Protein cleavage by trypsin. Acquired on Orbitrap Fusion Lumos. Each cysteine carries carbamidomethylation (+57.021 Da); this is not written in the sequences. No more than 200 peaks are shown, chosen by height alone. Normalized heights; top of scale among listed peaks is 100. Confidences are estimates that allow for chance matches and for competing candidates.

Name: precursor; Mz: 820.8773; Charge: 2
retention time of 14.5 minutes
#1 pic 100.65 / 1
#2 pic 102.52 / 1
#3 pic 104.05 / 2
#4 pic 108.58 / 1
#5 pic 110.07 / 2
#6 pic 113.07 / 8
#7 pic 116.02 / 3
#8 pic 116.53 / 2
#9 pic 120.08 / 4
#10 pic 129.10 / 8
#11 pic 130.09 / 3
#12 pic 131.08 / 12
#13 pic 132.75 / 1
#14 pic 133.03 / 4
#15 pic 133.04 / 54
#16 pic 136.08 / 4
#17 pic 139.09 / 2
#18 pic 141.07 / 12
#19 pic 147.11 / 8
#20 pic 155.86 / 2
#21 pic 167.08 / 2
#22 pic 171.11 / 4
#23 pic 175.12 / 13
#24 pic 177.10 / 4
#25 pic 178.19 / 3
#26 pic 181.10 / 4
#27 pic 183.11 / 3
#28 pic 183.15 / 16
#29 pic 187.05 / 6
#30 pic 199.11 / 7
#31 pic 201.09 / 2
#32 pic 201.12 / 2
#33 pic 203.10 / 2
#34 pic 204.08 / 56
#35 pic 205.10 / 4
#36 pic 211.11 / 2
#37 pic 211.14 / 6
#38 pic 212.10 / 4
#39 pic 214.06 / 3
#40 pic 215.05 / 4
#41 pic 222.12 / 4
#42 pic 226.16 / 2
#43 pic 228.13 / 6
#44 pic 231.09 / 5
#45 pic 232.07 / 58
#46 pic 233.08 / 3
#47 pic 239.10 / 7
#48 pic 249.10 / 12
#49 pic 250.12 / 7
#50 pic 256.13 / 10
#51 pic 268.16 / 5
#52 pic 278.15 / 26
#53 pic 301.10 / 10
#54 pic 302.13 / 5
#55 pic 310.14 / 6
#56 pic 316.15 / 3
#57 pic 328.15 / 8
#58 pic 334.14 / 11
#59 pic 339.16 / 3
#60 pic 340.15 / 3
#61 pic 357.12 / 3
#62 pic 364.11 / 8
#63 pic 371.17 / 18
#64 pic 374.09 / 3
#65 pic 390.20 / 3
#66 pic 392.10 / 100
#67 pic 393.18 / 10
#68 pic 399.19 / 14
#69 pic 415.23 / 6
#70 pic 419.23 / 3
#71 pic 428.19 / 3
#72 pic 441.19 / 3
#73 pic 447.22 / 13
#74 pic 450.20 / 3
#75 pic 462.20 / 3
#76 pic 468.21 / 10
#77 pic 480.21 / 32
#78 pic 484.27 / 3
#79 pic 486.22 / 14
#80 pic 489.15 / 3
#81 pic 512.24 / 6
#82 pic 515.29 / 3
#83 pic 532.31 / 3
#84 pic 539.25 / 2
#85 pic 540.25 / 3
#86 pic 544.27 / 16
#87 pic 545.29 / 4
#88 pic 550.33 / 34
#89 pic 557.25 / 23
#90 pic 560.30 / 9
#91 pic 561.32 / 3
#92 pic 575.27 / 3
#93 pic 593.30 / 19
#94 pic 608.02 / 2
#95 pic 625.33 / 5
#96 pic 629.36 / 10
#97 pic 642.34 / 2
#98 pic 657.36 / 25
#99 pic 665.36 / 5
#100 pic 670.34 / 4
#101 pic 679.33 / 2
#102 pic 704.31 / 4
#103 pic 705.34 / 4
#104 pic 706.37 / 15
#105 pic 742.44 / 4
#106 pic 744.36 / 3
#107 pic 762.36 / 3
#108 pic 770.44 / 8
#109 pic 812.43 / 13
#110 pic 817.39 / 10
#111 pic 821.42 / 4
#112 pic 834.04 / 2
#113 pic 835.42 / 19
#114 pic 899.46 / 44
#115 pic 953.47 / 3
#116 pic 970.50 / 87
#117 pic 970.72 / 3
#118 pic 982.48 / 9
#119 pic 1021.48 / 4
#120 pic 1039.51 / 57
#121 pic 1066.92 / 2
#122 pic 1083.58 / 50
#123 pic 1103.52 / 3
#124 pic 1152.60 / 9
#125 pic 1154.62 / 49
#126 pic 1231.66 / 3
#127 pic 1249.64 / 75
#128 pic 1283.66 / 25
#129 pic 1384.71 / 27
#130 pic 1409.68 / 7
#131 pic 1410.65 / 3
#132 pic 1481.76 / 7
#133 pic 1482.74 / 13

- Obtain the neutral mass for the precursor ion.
  1639.740 Da. Working: subtract the proton mass 1.00728 from the m/z, then multiply by 2.

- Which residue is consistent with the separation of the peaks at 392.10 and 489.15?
  Taking the difference yields 97.05, in agreement with proline (P), residue mass 97.05.

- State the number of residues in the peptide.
  It contains 14 residues.

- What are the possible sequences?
  #1 CACPIGFELISDMK | 0.99

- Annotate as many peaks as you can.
  147.11,y1
278.15,y2
393.18,y3
480.21,y4
593.30,y5
706.37,y6
835.42,y7
982.48,y8
1039.51,y9
1152.60,y10
1249.64,y11
625.33,y11 2+
1409.68,y12
705.34,y12 2+
232.07,b2
392.10,b3
489.15,b4
129.10,y1-H2O
130.09,y1-NH3
462.20,y4-H2O
214.06,b2-H2O
374.09,b3-H2O
133.04,a1
204.08,a2
364.11,a3
171.11,int(IG)
177.10,int(GF-CO)
183.11,int(IS-H2O)
183.15,int(PI-CO)
201.12,int(IS)
205.10,int(GF)
211.14,int(PI)
268.16,int(PIG)
316.15,int(ISD)
334.14,int(GFE)
371.17,int(CPI)
390.20,int(FEL)
415.23,int(PIGF)
428.19,int(CPIG)
447.22,int(IGFE)
544.27,int(PIGFE)
657.36,int(PIGFEL)
104.05,M immonium
120.08,F immonium
233.08,b2 13C

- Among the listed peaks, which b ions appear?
  b2, b3 and b4.

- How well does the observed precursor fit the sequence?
  Calculated m/z 820.8777 implies an error of -0.5 ppm.